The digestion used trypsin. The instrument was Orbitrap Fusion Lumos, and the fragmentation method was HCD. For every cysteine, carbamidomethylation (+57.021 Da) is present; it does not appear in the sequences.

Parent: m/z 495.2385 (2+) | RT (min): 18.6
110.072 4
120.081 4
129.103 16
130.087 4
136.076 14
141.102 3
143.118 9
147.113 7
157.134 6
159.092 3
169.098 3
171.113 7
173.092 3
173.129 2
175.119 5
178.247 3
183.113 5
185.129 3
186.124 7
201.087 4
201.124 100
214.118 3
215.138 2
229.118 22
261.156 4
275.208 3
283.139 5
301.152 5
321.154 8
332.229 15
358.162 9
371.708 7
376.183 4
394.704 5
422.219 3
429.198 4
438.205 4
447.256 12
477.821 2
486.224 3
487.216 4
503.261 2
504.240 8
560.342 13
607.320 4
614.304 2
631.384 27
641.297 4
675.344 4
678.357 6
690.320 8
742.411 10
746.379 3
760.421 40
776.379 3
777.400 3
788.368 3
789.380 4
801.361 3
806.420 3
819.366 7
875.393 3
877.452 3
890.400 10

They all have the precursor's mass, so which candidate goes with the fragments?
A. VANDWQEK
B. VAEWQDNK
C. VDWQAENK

B
In terms of matched b and y ions, the counts are 4 for A, 8 for B and 3 for C.

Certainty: confident
Peak identities:
  129.103 y1-H2O
  130.087 y1-NH3
  143.118 a2
  147.113 y1
  159.092 W immonium
  171.113 b2
  261.156 y2
  376.183 y3
  487.216 y4-NH3
  504.240 y4
  690.320 y5
  801.361 y6-H2O
  819.366 y6
  890.400 y7